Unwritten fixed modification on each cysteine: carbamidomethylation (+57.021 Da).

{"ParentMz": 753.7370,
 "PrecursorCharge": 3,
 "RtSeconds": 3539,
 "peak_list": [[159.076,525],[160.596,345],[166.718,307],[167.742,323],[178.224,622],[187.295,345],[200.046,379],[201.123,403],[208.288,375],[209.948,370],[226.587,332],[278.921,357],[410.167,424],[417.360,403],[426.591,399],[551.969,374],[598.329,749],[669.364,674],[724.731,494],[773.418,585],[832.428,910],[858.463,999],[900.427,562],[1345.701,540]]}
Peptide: ASGGTGLGLSIVDSLVYAHGGTVK (90%)
Formula: C99H163N27O33; Calculated mass: 2258.1907 Da; Precursor mass error: -0.7 ppm; Explained intensity: 46%; Cleavages seen: 7 of 23; Neutral mass: 2258.189 Da; Order not shown by the fragments: A1-S2, G3-L7, G8-L9, S10-I11, V12-V16, H19-K24
Annotated peaks:
- 858.463: y17++
- 832.428: y8+
- 598.329: y6+
- 669.364: y7+
- 773.418: y15++
- 1345.701: y13+
- 159.076: b2+
- 201.123: LS internal

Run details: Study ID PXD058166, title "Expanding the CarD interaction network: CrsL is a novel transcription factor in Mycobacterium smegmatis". The sample was obtained from Mycolicibacterium smegmatis. Recorded for this sample: material: cells; genotype: ApeB-FLAG; treatment: anhydrotetracycline induction; dose: 10 ng/mL anhydrotetracycline; time: stationary phase (24 h); medium: Middlebrook 7H9 with 0.2% glycerol and 0.05% Tween 80; extract: anti-FLAG immunoprecipitation eluate. Proteins were digested with trypsin. Mass spectrometer: Orbitrap Fusion Lumos. Fragmentation method: HCD.